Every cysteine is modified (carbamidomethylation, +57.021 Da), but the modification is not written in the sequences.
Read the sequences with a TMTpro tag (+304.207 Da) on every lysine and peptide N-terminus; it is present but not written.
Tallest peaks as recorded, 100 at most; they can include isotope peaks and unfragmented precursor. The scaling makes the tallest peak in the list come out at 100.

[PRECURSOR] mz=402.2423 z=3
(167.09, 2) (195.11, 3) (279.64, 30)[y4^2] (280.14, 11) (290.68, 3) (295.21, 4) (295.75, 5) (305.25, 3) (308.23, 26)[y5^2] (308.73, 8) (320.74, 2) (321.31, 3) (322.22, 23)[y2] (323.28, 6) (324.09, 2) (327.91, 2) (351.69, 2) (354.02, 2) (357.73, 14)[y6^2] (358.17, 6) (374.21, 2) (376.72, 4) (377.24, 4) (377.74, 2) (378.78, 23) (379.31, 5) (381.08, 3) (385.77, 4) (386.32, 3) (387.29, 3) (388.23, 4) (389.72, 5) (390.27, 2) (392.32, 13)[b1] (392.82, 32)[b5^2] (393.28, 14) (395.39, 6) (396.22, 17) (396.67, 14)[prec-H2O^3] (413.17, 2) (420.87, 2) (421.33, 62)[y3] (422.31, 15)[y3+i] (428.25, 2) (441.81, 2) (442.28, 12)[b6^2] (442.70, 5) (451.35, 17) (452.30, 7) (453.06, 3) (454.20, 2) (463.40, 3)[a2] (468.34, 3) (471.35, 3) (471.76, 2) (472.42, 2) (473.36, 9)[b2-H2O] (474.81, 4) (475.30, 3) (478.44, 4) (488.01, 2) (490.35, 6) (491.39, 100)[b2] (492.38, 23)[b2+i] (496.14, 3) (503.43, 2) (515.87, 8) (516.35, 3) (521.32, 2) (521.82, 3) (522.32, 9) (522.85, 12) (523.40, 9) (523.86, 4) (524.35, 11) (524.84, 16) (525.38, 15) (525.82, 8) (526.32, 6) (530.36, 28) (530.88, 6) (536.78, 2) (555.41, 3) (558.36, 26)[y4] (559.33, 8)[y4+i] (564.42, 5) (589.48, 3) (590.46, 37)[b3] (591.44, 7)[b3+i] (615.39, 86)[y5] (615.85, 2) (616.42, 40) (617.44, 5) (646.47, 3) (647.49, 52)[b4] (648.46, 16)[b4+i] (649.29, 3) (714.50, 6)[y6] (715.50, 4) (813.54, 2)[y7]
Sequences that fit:
#1 SVVGHVFR, 99%
Elemental formula: C49[13C]7H90N14[15N]2O13
Calculated monoisotopic mass: 1203.7049 Da
Share of listed intensity explained: 58%
Bonds covered: 6 of 7
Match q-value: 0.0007
Precursor neutral mass: 1203.705 Da
Residues the ladder does not order: F7-R8

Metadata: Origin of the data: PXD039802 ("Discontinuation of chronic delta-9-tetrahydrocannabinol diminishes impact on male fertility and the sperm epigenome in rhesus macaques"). Sample origin: Macaca mulatta. Sample details: run type: fraction series; material: seminal fluid; mixed conditions: pre-THC, moderate THC, heavy THC and post-discontinuation samples plus pooled reference. Digested with trypsin. MS instrument: Orbitrap Fusion. Fragments were measured at unit resolution, so match them within 0.5 m/z.